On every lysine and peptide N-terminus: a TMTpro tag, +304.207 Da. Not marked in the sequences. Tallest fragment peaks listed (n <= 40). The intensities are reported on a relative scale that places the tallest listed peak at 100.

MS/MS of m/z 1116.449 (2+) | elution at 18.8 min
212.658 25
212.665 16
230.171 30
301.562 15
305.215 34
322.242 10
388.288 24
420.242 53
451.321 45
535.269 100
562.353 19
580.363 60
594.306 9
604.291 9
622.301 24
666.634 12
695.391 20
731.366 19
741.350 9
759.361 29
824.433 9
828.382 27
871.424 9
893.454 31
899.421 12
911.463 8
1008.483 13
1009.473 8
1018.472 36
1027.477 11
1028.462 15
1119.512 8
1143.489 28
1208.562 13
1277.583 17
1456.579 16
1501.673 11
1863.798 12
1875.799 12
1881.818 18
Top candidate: DDSHS(+79.97)AEDS(+79.97)EDEK
ID confidence: 99%
Next best: none
Molecular formula: C71[13C]14H134N18[15N]4O43P2
Bonds covered: 8 of 12
Species: Mus musculus
Neutral mass: 2230.883 Da
Order not fixed by the main ion series: S5-S9
Fragment matches: tag ion 305.215, b1 420.242, y1 451.321, b2 535.269, y2-H2O 562.353, y2 580.363, a3 594.306, b3-H2O 604.291, b3 622.301, y3 695.391, a4 731.366, b4-H2O 741.350, b4 759.361, y4 824.433, b5-H3PO4 828.382, y5-H3PO4 893.454, b6-H3PO4 899.421, y6-H3PO4 1008.483, b7-H3PO4 1028.462, b8-H3PO4 1143.489, y8-H3PO4 1208.562

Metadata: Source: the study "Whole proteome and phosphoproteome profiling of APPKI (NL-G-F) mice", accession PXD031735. The sample was sourced from Mus musculus. Recorded for this sample: material: brain. Proteolytic enzyme: trypsin. The mass spectrometer used was Q Exactive HF, with HCD as the fragmentation method.